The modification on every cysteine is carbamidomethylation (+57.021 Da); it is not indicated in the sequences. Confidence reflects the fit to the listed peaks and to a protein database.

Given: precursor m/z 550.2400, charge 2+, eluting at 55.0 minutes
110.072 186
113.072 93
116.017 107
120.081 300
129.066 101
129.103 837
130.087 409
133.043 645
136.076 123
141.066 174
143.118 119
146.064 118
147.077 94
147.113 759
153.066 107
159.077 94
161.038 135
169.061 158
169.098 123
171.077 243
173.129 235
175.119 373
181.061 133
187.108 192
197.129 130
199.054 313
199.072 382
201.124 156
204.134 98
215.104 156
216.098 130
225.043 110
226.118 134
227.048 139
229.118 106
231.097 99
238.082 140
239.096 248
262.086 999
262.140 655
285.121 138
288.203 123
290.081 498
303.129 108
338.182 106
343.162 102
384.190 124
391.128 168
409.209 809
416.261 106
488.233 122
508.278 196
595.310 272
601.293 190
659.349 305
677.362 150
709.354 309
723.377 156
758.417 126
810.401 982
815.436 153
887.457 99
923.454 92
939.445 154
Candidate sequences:
#1 CETNSVFDK (confidence 99%)
Protein: Cilia- and flagella-associated protein 97 (CFAP97, Q9P2B7); Location: 27-35; Taxon: Homo sapiens; Observed mass: 1098.465 Da; Residues the ladder does not order: none
Peaks accounted for: {"y1": 147.11, "y2": 262.14, "y3": 409.21, "y4": 508.28, "y5": 595.31, "y6": 709.35, "y7": 810.40, "y8": 939.45, "b2": 290.08, "b3": 391.13, "y1-H2O": 129.10, "y1-NH3": 130.09, "a1": 133.04, "a2": 262.09, "int(SV-H2O)": 169.10, "int(SV)": 187.11, "int(TN)": 216.10, "int(ET)": 231.10, "int(TNS-H2O)": 285.12, "int(TNS)": 303.13, "immonium F": 120.08}
Likely co-fragmented peptide: VNEVGVDVNR [z=2] - y1 175.12, b3 343.16, y6 659.35, y7 758.42, y8 887.46

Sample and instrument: Taxon: Homo sapiens. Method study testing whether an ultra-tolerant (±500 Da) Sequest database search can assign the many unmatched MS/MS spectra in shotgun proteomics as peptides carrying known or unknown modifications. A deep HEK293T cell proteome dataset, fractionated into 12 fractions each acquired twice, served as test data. Sample details: strain: HEK293T; material: cells; method: Q Exactive, data-dependent MS/MS. Enzyme used for proteolysis: trypsin. Fragmentation mode: HCD.